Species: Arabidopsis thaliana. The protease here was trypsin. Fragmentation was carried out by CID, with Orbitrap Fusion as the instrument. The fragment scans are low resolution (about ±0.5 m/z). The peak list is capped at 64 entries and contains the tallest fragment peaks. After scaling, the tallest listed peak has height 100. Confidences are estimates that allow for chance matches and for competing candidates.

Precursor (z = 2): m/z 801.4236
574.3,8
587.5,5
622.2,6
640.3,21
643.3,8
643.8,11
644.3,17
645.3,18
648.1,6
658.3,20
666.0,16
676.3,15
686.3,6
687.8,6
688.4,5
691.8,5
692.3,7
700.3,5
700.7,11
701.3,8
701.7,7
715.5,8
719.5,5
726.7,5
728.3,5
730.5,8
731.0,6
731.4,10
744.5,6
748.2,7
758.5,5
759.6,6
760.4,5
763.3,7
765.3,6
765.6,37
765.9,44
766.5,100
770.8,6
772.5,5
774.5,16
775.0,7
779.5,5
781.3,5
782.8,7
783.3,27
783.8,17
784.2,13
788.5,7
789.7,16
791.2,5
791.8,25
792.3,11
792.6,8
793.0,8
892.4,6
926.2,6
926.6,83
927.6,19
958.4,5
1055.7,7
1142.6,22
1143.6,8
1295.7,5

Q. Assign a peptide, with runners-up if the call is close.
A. {"ATVTSSEPALANLEAK": "99%"}

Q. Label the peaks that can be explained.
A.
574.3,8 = y5
587.5,5 = n/a
622.2,6 = n/a
640.3,21 = n/a
643.3,8 = n/a
643.8,11 = n/a
644.3,17 = n/a
645.3,18 = y6
648.1,6 = n/a
658.3,20 = b7-H2O
666.0,16 = y13^2
676.3,15 = b7
686.3,6 = n/a
687.8,6 = n/a
688.4,5 = n/a
691.8,5 = n/a
692.3,7 = n/a
700.3,5 = n/a
700.7,11 = n/a
701.3,8 = n/a
701.7,7 = n/a
715.5,8 = n/a
719.5,5 = n/a
726.7,5 = n/a
728.3,5 = n/a
730.5,8 = n/a
731.0,6 = n/a
731.4,10 = n/a
744.5,6 = n/a
748.2,7 = n/a
758.5,5 = y7
759.6,6 = n/a
760.4,5 = n/a
763.3,7 = n/a
765.3,6 = n/a
765.6,37 = n/a
765.9,44 = y15^2
766.5,100 = n/a
770.8,6 = n/a
772.5,5 = n/a
774.5,16 = n/a
775.0,7 = n/a
779.5,5 = n/a
781.3,5 = n/a
782.8,7 = n/a
783.3,27 = n/a
783.8,17 = n/a
784.2,13 = n/a
788.5,7 = n/a
789.7,16 = n/a
791.2,5 = n/a
791.8,25 = n/a
792.3,11 = prec-H2O^2
792.6,8 = n/a
793.0,8 = n/a
892.4,6 = n/a
926.2,6 = n/a
926.6,83 = y9
927.6,19 = y9 M+1
958.4,5 = n/a
1055.7,7 = y10
1142.6,22 = y11 or b12
1143.6,8 = n/a
1295.7,5 = n/a

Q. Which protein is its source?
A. HAD-superfamily hydrolase, subfamily IG, 5'-nucleotidase (At2g23890, A0A178VR03), residues 37 to 52 (not unique: other genes encoding it, 1).

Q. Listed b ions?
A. b7.

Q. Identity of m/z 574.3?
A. The peak at m/z 574.3 belongs to y5, i.e. the last 5 residues (NLEAK), charge 1+.

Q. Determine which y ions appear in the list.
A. y5, y6, y7, y9, y10, y13 and y15.